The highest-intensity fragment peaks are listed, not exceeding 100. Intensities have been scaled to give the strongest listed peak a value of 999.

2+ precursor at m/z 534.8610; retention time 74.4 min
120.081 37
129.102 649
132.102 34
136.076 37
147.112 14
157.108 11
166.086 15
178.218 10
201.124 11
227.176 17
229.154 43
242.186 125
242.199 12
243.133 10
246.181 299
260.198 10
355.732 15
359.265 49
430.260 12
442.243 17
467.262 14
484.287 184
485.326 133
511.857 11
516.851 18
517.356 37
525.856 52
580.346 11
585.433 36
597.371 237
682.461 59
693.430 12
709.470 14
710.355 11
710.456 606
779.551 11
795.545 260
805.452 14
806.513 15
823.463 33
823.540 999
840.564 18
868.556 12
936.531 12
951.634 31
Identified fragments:
- 227.176: int(IL)
- 229.154: y2-NH3
- 242.186: int(LK)
- 242.199: a2
- 246.181: y2
- 355.732: b6++
- 359.265: y3
- 467.262: b4-NH3
- 484.287: b4
- 525.856: p-H2O++
- 580.346: b5-NH3
- 585.433: y5
- 597.371: b5
- 682.461: a6
- 693.430: b6-NH3
- 710.456: b6
- 795.545: a7
- 806.513: b7-NH3
- 823.540: b7
- 951.634: b8
ID: RIVDILLKV (0.99)
PTMs: none | Molecular formula: C50H93N13O12 | Calculated mass: 1067.7067 Da | Error: +0.7 ppm | Backbone bonds with an ion: 5 of 8 | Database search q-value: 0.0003 | Neutral mass: 1067.707 Da

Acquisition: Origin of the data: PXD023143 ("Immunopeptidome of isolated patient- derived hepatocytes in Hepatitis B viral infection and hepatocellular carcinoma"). The specimen is from Homo sapiens. The sample: extract: HLA-I bound peptides (immunoprecipitation). The samples were not digested with a protease. Instrument: Orbitrap Fusion Lumos, HCD.